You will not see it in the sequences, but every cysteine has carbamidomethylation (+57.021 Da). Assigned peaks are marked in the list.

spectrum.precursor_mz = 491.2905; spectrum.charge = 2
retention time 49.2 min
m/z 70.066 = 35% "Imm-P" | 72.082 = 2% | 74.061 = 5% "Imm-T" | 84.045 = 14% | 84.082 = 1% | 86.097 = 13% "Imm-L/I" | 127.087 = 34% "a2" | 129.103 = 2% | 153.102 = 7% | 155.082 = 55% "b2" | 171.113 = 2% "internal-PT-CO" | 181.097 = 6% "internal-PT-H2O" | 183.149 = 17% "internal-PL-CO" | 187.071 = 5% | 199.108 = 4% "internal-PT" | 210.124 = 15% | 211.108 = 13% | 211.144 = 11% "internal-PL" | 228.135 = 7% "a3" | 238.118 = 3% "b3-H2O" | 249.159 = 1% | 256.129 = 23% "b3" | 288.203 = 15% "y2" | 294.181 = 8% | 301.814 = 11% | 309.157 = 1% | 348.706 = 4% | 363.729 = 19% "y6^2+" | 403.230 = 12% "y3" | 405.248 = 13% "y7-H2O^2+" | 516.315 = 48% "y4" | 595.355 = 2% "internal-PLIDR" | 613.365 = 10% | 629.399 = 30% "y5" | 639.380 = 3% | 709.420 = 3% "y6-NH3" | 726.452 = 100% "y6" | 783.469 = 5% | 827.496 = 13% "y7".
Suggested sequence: GPTPLIDRL (99%)
Mods: none | Formula: C44H76N12O13 | Calculated monoisotopic mass: 980.5655 Da | Precursor error: +1.0 ppm | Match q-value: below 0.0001 | Protein: GST C-terminal domain-containing protein (SMACR_05712, A0A8S8ZVB8) | Position in protein: 330-338 | Taxon: Sordaria macrospora

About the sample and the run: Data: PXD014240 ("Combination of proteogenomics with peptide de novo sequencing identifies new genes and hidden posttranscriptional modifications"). The sample under study is from Sordaria macrospora. Conditions of this sample: strain: R19027 (wild type); genotype: wild type; genome: PRJNA391581; material: mycelium; time: 7 days; medium: BMM liquid medium; method: trypsin digestion, pH 8. The digest was prepared with trypsin.